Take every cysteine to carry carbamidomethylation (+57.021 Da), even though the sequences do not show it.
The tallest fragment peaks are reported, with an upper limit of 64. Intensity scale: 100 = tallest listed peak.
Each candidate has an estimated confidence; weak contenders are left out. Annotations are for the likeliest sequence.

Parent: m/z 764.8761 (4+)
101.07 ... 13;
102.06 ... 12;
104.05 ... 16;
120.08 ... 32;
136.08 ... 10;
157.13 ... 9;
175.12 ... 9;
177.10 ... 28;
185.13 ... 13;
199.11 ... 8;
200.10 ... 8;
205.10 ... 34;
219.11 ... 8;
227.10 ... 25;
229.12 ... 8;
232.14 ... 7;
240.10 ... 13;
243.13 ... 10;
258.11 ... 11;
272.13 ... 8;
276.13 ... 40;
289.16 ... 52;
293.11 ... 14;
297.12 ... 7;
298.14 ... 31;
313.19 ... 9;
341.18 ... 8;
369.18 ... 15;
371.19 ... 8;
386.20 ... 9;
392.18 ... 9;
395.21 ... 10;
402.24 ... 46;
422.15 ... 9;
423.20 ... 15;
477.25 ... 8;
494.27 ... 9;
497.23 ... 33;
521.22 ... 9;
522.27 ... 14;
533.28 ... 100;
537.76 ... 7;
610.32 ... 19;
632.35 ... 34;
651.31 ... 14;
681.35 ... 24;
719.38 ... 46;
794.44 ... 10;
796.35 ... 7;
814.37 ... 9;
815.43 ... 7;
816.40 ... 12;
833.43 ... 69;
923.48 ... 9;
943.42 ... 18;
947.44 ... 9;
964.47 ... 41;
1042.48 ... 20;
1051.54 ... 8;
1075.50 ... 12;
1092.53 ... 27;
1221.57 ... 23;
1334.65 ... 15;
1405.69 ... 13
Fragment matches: [(101.07, "imm Q"), (102.06, "imm E"), (104.05, "imm M"), (120.08, "imm F"), (136.08, "imm Y"), (157.13, "internal-LA-CO"), (175.12, "y_1"), (177.10, "a_2"), (185.13, "internal-LA"), (199.11, "internal-PE-CO"), (200.10, "internal-AQ"), (205.10, "b_2"), (219.11, "internal-FA"), (227.10, "internal-PE"), (229.12, "internal-VE"), (232.14, "y_2"), (240.10, "internal-EQ-H2O"), (243.13, "internal-LE"), (258.11, "internal-EQ"), (272.13, "y_3-NH3"), (276.13, "b_3"), (289.16, "y_3"), (293.11, "internal-EY"), (298.14, "internal-PEA"), (313.19, "internal-AQL"), (369.18, "internal-PEAA"), (371.19, "internal-LEQ"), (392.18, "internal-VEY"), (395.21, "a_4"), (402.24, "y_4"), (422.15, "internal-EYE"), (423.20, "b_4"), (494.27, "a_5"), (497.23, "internal-PEAAQ"), (521.22, "internal-VEYE"), (522.27, "b_5"), (533.28, "y_5"), (537.76, "y_10-H2O^2+"), (610.32, "internal-PEAAQL"), (632.35, "y_6"), (651.31, "b_6"), (719.38, "y_7"), (814.37, "b_7"), (816.40, "y_8-NH3"), (833.43, "y_8"), (943.42, "b_8"), (947.44, "y_9-NH3"), (964.47, "y_9"), (1042.48, "b_9"), (1075.50, "y_10-NH3"), (1092.53, "y_10"), (1221.57, "y_11"), (1334.65, "y_12"), (1405.69, "y_13")]
Peptide call: GFAFVEYEVPEAAQLALEQMNSVMLGGR (99%)
Formula: C136H210N34O42S2
Theoretical neutral mass: 3055.4783 Da
Matched intensity: 92%
Bonds covered: 21 of 27
Species: Homo sapiens
Neutral mass: 3055.475 Da

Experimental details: Source species: Homo sapiens. Recorded for this sample: strain: HEK293; material: cells; extract: total proteome; method: SILAC labelling; fraction: 04. Protease: trypsin. Fragmentation = HCD.